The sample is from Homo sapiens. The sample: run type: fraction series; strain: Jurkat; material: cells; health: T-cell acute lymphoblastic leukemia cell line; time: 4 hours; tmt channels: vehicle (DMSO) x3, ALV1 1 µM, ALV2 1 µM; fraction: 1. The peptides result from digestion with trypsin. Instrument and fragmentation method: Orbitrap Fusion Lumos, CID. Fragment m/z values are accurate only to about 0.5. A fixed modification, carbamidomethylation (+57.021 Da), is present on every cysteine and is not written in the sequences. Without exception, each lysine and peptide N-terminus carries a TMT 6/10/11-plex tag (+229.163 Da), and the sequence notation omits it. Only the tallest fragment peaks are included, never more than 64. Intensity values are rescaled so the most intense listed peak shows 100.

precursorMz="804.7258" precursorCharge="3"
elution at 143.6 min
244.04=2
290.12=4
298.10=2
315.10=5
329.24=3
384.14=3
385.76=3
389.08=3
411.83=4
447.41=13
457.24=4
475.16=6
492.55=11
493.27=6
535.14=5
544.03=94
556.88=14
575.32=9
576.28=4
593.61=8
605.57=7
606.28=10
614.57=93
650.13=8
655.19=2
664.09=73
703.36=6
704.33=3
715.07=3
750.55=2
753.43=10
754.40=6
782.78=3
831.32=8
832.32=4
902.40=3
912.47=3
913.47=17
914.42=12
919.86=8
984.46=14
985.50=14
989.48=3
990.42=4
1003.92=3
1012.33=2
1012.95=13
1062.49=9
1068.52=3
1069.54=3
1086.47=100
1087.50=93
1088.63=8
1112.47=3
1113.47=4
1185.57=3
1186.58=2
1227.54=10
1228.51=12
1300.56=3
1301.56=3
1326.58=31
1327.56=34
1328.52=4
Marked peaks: 290.12 y2, 329.24 b1, 389.08 y3, 544.03 y9²⁺, 556.88 b7²⁺, 575.32 y4, 576.28 y4+i, 593.61 y10²⁺, 606.28 b3, 664.09 b9²⁺, 703.36 y5, 704.33 y5+i, 715.07 y12²⁺, 750.55 y13²⁺, 753.43 b4, 754.40 b4+i, 831.32 y6, 832.32 y6+i, 902.40 y7, 913.47 b5, 914.42 b5+i, 984.46 b6, 989.48 y8, 1012.95 b15²⁺, 1062.49 b16²⁺, 1068.52 y9-H2O, 1086.47 y9, 1112.47 b7, 1185.57 y10, 1186.58 y10+i, 1227.54 b8, 1300.56 y11, 1326.58 b9
Assignment: VYNFCAQDVPSAQQWVDR
Conf.: 99%
Elemental formula: C104[13C]4H159N28[15N]O32S | Mass error: +1.0 ppm | Explained intensity: 57% | Bond coverage: 15 of 17 | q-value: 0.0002 | Taxon: Homo sapiens | Order not shown by the fragments: Y2-N3, D17-R18